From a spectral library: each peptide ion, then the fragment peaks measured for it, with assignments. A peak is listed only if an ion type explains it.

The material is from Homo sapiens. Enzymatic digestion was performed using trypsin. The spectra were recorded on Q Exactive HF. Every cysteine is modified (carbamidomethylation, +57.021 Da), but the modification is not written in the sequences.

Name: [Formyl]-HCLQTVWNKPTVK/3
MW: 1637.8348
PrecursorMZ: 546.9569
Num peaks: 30
129.103 100 y1-18
130.087 47 y1-17
147.114 28 y1
159.093 92 imm. W
166.062 13 b1
171.113 8 PT-28 internal
173.130 13 TV-28 internal
181.098 14 PT-18 internal
183.114 7 TV-18 internal
199.109 8 PT internal
201.125 14 TV internal
246.183 14 y2
298.099 14 a2
301.130 7 WN internal
308.082 8 b2-18
325.641 7 b5-18^2+
326.094 52 b2
421.167 7 b3-18
426.273 13 y4-18
439.179 30 b3
444.284 49 y4
539.242 7 a4
549.226 8 b4-18
567.238 27 b4
572.378 9 y5
650.275 36 b5-18
668.283 10 b5
686.425 14 y6
749.341 9 b6-18
872.503 24 y7
P(correct): 90%